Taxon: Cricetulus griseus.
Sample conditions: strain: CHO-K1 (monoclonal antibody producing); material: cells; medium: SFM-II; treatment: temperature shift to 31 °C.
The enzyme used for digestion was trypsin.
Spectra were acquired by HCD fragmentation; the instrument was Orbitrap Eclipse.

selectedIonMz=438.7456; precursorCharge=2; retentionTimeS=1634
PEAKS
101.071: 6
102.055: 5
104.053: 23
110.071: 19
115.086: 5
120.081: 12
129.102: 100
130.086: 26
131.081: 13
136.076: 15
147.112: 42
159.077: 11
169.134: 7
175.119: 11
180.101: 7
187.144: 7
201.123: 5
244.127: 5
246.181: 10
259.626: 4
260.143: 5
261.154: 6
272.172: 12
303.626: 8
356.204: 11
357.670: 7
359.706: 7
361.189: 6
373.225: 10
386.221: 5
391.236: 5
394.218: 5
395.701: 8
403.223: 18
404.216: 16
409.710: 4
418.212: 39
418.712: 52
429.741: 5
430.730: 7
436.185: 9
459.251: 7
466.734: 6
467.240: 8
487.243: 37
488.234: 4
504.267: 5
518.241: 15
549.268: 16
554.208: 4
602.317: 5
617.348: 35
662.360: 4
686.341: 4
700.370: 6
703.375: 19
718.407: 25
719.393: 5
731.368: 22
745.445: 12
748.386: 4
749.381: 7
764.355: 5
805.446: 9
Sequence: MKIEEVK [0.70]; alternatively something else [0.30]
Measured neutral mass: 875.477 Da
Marked peaks: immonium E at 102.055 | immonium M at 104.053 | y1-H2O at 129.102 | y1-NH3 at 130.086 | y1 at 147.112 | y4-NH3++ at 244.127 | y2 at 246.181 | b2 at 260.143 | b3-NH3 at 356.204 | b3 at 373.225 | precursor-H2O++ at 429.741 | y4-NH3 at 487.243 | y4 at 504.267 | y5 at 617.348 | y6 at 745.445